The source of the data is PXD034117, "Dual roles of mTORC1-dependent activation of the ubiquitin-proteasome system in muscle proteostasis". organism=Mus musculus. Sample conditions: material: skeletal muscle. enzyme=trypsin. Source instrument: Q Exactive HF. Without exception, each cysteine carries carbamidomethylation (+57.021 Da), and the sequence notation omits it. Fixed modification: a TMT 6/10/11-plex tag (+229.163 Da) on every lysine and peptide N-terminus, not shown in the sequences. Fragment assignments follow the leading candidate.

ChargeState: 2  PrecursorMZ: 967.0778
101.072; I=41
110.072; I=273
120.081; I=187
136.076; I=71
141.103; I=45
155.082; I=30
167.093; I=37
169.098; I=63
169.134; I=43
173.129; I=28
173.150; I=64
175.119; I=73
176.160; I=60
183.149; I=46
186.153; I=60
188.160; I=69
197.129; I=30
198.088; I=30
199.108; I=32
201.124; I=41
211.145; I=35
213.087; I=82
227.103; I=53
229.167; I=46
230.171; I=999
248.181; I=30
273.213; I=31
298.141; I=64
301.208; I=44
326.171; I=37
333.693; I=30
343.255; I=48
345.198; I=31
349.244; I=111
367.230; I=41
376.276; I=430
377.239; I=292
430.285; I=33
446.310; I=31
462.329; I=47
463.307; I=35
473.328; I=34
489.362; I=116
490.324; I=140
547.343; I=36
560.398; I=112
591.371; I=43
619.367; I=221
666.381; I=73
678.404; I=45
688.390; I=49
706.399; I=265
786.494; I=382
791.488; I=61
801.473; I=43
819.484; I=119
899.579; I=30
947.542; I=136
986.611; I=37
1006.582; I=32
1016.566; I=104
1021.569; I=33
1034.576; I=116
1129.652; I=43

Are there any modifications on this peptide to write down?
None.

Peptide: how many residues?
13 residues long.

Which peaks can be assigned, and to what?
101.072 Q immonium | 120.081 F immonium | 173.129 int SI-CO | 183.149 int IP-CO | 199.108 int PE-CO | 201.124 int SI | 211.145 int IP | 227.103 int PE | 230.171 intact tag | 298.141 int PEA | 349.244 a1 | 376.276 y1 | 377.239 b1 | 462.329 a2 | 489.362 y2 | 490.324 b2 | 560.398 y3 | 591.371 a3 | 619.367 b3 | 678.404 a4 | 688.390 b4-H2O | 706.399 b4 | 786.494 y5 | 791.488 a5 | 801.473 b5-H2O | 819.484 b5 | 899.579 y6 | 947.542 b6 | 986.611 y7 | 1006.582 a7 | 1016.566 b7-H2O | 1034.576 b7 | 1129.652 b8-H2O

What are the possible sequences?
FIESIQSIPEALK
Chance of being right: 99%

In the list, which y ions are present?
y1, y2, y3, y5, y6 and y7.